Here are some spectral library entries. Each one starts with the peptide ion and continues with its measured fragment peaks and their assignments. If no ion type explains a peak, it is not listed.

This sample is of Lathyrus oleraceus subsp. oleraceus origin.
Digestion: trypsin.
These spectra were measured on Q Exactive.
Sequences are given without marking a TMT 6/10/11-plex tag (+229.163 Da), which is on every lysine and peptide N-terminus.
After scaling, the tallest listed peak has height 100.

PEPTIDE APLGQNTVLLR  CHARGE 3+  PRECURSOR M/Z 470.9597
158.092 / 5 y1-NH3
173.128 / 4 internal TV-CO
175.119 / 30 y1
183.149 / 4 internal PL-CO
185.164 / 3 internal VL-CO
186.087 / 4 internal GQ
188.103 / 2 internal NT-CO
198.087 / 3 internal NT-H2O
199.180 / 5 internal LL-CO
201.123 / 4 internal TV
211.144 / 3 internal PL
213.159 / 2 internal VL
216.098 / 3 internal NT
227.175 / 3 internal LL
230.170 / 25 cleaved tag
271.176 / 9 y2-NH3
273.212 / 18 a1
288.203 / 12 y2
297.155 / 3 internal NTV-H2O
301.207 / 100 b1
315.165 / 3 internal NTV
358.227 / 3 y6++
384.259 / 5 y3-NH3
398.259 / 27 b2
401.287 / 29 y3
483.350 / 22 a3
500.355 / 22 y4
511.344 / 41 b3
540.369 / 2 a4
568.365 / 25 b4
601.402 / 11 y5
668.428 / 4 a5
696.424 / 10 b5
698.418 / 5 y6-NH3
715.446 / 13 y6
826.481 / 2 y7-NH3
883.503 / 3 y8-NH3
ID confidence: high

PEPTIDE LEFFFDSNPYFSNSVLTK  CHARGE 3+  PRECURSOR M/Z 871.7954
120.081 / 71 F immonium
136.076 / 11 Y immonium
184.072 / 5 internal SN-H2O
202.082 / 13 internal SN
230.170 / 66 cleaved tag
233.128 / 50 internal PY-CO
235.108 / 8 internal FS
261.123 / 30 internal PY
263.103 / 17 internal FD
267.149 / 4 internal FF-CO
271.104 / 11 internal SNS-H2O
289.114 / 7 internal SNS
295.143 / 3 internal FF
315.259 / 11 a1
343.254 / 21 b1
376.275 / 59 y1
408.191 / 7 internal PYF
410.170 / 5 internal FFD
444.302 / 8 a2
472.297 / 56 b2
477.323 / 81 y2
572.397 / 5 y3-H2O
590.407 / 84 y3
591.369 / 15 a3
619.365 / 74 b3
689.476 / 26 y4
738.437 / 21 a4
759.474 / 5 y5-NH3
766.433 / 100 b4
776.507 / 16 y5
873.523 / 5 y6-NH3
885.507 / 8 a5
890.551 / 8 y6
913.503 / 30 b5
960.558 / 6 y7-NH3
977.582 / 16 y7
1028.529 / 74 b6
1097.550 / 24 b7-H2O
1107.625 / 5 y8-NH3
1115.562 / 25 b7
1124.652 / 9 y8
1201.608 / 18 a8
1211.589 / 14 b8-H2O
1229.605 / 64 b8
1472.699 / 7 b10-NH3
ID confidence: high

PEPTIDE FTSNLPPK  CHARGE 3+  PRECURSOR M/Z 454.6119
120.081 / 3 F immonium
230.170 / 54 cleaved tag
349.243 / 9 a1
376.275 / 57 y1
377.238 / 24 b1
434.259 / 3 y6-NH3++
473.328 / 100 y2
478.285 / 15 b2
537.324 / 7 a3
547.307 / 17 b3-H2O
565.317 / 28 b3
570.381 / 28 y3
651.367 / 25 a4
661.350 / 10 b4-H2O
679.361 / 55 b4
764.447 / 7 a5
792.442 / 4 b5
ID confidence: high

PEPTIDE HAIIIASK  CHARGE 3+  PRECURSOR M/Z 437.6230
110.072 / 15 H immonium
184.118 / 3 b1++
219.637 / 5 b2++
230.170 / 88 cleaved tag
276.179 / 6 b3++
339.234 / 13 a1
367.228 / 58 b1
376.275 / 44 y1
410.271 / 10 a2
428.785 / 3 y6-NH3++
463.308 / 51 y2
516.335 / 4 y3-H2O
523.356 / 54 a3
534.345 / 69 y3
551.350 / 100 b3
636.438 / 6 a4
647.428 / 15 y4
664.434 / 18 b4
ID confidence: high

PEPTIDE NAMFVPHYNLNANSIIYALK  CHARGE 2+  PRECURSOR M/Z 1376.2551
110.071 / 6 H immonium
207.124 / 5 internal PH-CO
230.170 / 27 cleaved tag
235.119 / 26 internal PH
278.113 / 2 internal YN
316.218 / 5 a1
344.213 / 22 b1
348.191 / 2 internal IYA
376.275 / 24 y1
387.255 / 15 a2
398.183 / 4 internal PHY
413.215 / 2 internal NLNA
415.173 / 2 internal HYN
415.250 / 45 b2
489.360 / 15 y2
512.225 / 5 internal PHYN
518.296 / 15 a3
529.261 / 2 b3-NH3
546.291 / 92 b3
560.397 / 18 y3
625.310 / 5 internal PHYNL
665.364 / 36 a4
676.333 / 3 b4-NH3
693.359 / 100 b4
708.870 / 2 b10++
723.460 / 17 y4
739.353 / 2 internal PHYNLN
764.433 / 13 a5
792.427 / 48 b5
801.407 / 2 b12++
836.544 / 9 y5
858.427 / 2 b13++
892.942 / 2 b14-H2O++
1026.542 / 9 b7
1036.664 / 2 y7
1303.644 / 6 b9
ID confidence: high